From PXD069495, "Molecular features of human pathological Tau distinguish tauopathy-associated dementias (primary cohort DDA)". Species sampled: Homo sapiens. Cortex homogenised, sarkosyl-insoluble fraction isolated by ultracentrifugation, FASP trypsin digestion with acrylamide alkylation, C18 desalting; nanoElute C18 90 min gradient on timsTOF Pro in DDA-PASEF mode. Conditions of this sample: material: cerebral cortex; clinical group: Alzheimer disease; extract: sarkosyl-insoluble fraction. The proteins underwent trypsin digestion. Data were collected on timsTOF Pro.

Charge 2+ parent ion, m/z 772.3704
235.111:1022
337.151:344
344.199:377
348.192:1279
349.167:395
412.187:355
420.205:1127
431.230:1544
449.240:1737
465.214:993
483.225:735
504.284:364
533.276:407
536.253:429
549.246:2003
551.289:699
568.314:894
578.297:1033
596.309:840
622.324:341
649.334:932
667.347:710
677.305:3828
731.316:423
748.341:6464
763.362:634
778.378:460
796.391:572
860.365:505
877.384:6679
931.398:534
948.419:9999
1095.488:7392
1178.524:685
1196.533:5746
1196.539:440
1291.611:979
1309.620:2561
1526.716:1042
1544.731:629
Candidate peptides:
1. YALTFAEAQEAC[Propionamide]R (99%)
Modified residues: propionamide on C12
Calculated mass: 1542.7137 Da
Matched intensity: 81%
Cleavages seen: 10 of 12
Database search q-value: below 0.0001
Protein: Neurocan core protein (NCAN, O14594)
Position in protein: 171-183
Measured neutral mass: 1542.726 Da
Fragment annotation:
349.17	y2 +C[Propionamide]R
420.21	y3 +A
549.25	y4 +E
677.31	y5 +Q
748.34	y6 +A
877.38	y7 +E
948.42	y8 +A
1095.49	y9 +F
1196.54	y10 +T
1309.62	y11 +L
235.11	b2 +YA
348.19	b3 +L
449.24	b4 +T
596.31	b5 +F
667.35	b6 +A
796.39	b7 +E
731.32	y6-NH3
860.37	y7-NH3
931.40	y8-NH3
1291.61	y11-H2O
431.23	b4-H2O
578.30	b5-H2O
649.33	b6-H2O
778.38	b7-H2O
568.31	a5
763.36	precursor-H2O(2+)